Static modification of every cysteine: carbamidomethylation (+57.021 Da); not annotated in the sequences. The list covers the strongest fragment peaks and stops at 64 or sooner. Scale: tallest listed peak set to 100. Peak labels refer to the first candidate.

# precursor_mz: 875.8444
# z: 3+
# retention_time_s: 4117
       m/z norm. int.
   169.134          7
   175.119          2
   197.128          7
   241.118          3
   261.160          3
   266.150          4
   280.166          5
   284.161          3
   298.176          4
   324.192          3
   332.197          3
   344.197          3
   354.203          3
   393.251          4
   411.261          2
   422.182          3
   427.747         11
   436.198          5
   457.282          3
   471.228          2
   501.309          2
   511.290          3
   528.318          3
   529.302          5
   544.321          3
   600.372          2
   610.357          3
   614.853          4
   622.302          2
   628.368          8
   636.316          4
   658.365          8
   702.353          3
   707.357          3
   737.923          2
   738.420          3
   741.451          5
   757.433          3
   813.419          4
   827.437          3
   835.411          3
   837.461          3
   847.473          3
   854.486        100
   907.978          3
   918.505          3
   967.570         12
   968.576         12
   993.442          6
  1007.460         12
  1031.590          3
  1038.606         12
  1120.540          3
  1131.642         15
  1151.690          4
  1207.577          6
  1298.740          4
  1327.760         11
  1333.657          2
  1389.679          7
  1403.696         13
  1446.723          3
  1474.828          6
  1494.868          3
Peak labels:
175.119,y1 +R
544.321,y6
658.365,y7 +N
757.433,y8 +V
854.486,y9 +P
427.747,y9^2
967.570,y10 +I
1038.606,y11 +A
1151.690,y12 +L
1494.868,y15 +PVF
529.302,b6
628.368,b7 +V
741.451,b8 +I
968.576,b11 +GGL
1131.642,b12 +Y
1327.760,b14 +PV
1474.828,b15 +F
837.461,y9-17
511.290,b6-18
610.357,b7-18
600.372,a7
169.134,internal PV-28
197.128,internal PV
261.160,internal FL
332.197,internal FLA
344.197,internal PVF
457.282,internal PVFL
528.318,internal PVFLA
Candidates, best first: {"SGLTGLVIGGLYPVFLAIPVNGGLAAR": "99%"}
PTMs: none
Calculated mass: 2624.5054 Da
Precursor error: +2.3 ppm
Bond coverage: 14 of 26
Taxon: Homo sapiens
Measured neutral mass: 2624.511 Da
Residues the ladder does not order: S1-L6, G9-L11, P13-V14, G22-A26

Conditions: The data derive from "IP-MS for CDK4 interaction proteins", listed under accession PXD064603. The origin of the sample is Homo sapiens. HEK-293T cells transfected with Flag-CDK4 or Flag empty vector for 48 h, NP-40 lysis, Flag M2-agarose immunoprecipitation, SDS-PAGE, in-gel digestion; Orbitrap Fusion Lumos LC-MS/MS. Recorded for this sample: strain: HEK-293T; material: cells; genotype: Flag empty vector; treatment: anti-Flag immunoprecipitation; time: 48 h after transfection; extract: Flag M2-agarose pull-down, SDS-PAGE. Peptides were produced with trypsin as the protease. Instrument: Orbitrap Fusion Lumos; fragmentation: HCD.